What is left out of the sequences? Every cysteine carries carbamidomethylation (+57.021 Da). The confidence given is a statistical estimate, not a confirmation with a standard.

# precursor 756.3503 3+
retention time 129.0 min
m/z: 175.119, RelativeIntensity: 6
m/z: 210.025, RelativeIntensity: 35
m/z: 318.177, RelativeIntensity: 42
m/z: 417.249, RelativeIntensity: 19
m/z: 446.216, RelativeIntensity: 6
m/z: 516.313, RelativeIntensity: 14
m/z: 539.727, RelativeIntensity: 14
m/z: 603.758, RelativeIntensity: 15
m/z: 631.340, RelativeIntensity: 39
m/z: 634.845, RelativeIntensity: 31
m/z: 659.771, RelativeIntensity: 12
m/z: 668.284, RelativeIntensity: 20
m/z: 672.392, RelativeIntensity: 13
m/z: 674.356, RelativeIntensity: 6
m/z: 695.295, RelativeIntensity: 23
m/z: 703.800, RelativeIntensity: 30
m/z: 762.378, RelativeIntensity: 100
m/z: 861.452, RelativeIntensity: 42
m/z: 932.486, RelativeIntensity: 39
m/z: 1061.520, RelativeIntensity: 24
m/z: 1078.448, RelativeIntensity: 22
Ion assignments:
y3 318.177
y4 417.249
y5 516.313
y6 631.340
y7 762.378
y8 861.452
y9 932.486
y10 1061.520
b9 1078.448
b9^2+ 539.727
b10^2+ 603.758
b11^2+ 668.284
b12^2+ 703.800
b11-NH3^2+ 659.771
b12-NH3^2+ 695.295
ID: AKYHGYDNEQEAVMDVVNGK, probability 0.90
PTMs: none | Chemical formula: C97H147N27O34S | Monoisotopic mass: 2266.0324 Da | Error: -1.5 ppm | Matched intensity: 82% | Backbone bonds with an ion: 9 of 19 | From protein: Amino acid ABC transporter, periplasmic amino acid-binding protein (PP_5024, Q88D05) | Taxon: Pseudomonas putida | Measured neutral mass: 2266.029 Da

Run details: The sample was obtained from Pseudomonas putida KT2440. Recorded for this sample: strain: PaW85 (KT2440 isogenic); material: whole cells; genotype: truA deletion; medium: M9 glucose + casamino acids; time: mid-log phase. Digested with trypsin. The data come from LTQ Orbitrap XL.